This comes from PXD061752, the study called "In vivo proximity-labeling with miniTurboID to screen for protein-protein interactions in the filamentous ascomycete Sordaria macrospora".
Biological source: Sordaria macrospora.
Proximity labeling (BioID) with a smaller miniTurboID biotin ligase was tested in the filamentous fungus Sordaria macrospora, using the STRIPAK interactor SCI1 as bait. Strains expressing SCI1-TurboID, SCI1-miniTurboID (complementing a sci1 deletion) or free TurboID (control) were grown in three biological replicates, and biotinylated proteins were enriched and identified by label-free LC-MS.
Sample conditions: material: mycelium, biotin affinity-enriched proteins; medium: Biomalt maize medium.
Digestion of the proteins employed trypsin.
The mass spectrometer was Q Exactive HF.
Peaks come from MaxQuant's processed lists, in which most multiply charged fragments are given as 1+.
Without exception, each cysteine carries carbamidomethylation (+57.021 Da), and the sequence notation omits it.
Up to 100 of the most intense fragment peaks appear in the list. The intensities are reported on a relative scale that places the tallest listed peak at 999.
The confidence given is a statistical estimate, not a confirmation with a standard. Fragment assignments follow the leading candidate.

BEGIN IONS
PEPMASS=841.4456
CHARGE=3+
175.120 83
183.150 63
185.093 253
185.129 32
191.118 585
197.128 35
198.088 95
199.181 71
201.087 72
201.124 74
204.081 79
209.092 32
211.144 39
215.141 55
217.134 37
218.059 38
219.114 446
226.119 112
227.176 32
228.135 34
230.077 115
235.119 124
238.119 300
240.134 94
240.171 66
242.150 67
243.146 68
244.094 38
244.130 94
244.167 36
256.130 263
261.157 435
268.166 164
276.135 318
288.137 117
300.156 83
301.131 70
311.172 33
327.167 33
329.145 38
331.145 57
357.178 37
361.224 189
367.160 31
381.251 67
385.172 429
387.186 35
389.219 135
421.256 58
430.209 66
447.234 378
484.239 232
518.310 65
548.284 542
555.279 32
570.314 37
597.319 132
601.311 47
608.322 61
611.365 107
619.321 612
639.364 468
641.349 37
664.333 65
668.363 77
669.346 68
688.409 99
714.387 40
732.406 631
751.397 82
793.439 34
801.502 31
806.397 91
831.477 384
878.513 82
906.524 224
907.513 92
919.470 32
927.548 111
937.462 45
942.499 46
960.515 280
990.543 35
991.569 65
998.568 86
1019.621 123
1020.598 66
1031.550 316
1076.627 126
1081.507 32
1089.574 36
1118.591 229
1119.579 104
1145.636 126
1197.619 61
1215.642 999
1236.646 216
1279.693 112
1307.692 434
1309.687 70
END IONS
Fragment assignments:
261.157,y2 +NK
447.234,y3 +W
548.284,y4 +T
619.321,y5 +A
732.406,y6 +L
831.477,y7 +V
960.515,y8 +E
1031.550,y9 +A
1118.591,y10 +S
1215.642,y11 +P
608.322,y11^2
942.499,y18^2
219.114,b2 +FA
276.135,b3 +G
389.219,b4 +L
639.364,b6 +IH
793.439,b8 +PG
906.524,b9 +I
1076.627,b11 +LG
1307.692,b13 +CA
243.146,y2-H2O
244.130,y2-NH3
430.209,y3-NH3
601.311,y5-H2O
1197.619,y11-H2O
191.118,a2
361.224,a4
611.365,a6
185.093,internal PS
185.129,internal LA
199.181,internal LI-CO
201.087,internal AE
218.059,internal GC
227.176,internal LI
235.119,internal HP
238.119,internal APS-H2O
242.150,internal AGL
256.130,internal APS
268.166,internal PGI
288.137,internal TW
300.156,internal AEV
301.131,internal WN
327.167,internal APSA
331.145,internal LGC
381.251,internal PGIL
385.172,internal PSAE
387.186,internal SAEV
421.256,internal GLIH
484.239,internal PSAEV
Interpretation: FAGLIHPGILGCAPSAEVLATWNK (confident, 99%)
Elemental formula: C116H180N30O31S
Precursor mass error: -0.1 ppm
Matched intensity: 76%
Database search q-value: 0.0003
Taxon: Sordaria macrospora
Neutral mass: 2521.315 Da
Order not shown by the fragments: F1-A2, I5-H6, P7-G8, L10-G11, C12-A13, N23-K24